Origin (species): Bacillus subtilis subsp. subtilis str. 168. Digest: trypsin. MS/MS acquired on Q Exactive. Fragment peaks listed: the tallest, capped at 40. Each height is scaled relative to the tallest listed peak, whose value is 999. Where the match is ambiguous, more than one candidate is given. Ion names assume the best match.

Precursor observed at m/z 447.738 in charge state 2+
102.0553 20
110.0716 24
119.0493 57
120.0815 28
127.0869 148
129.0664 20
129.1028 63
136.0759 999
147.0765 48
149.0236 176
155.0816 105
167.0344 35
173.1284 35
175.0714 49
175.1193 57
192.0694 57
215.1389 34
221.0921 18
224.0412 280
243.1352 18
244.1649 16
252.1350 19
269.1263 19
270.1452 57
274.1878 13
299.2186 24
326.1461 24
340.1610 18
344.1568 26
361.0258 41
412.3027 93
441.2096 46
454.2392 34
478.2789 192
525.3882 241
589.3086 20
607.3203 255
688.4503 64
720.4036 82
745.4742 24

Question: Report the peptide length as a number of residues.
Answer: Length: 8 residues.

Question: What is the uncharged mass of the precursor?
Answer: Mass (neutral) 893.461 Da, computed as (m/z − 1.00728) × 2.

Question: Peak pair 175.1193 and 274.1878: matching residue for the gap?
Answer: The residue matching the gap of 99.0685 is valine (V), residue mass 99.0684.

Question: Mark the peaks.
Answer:
- 175.12: y1
- 274.19: y2
- 478.28: y4
- 607.32: y5
- 720.40: y6
- 175.07: b2
- 589.31: y5-H2O
- 270.15: b3-H2O
- 147.08: a2
- 102.06: imm. E
- 120.08: imm. F

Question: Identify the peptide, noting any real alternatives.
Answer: SSIEGFVR (confident, 99%)

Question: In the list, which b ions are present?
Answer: b2.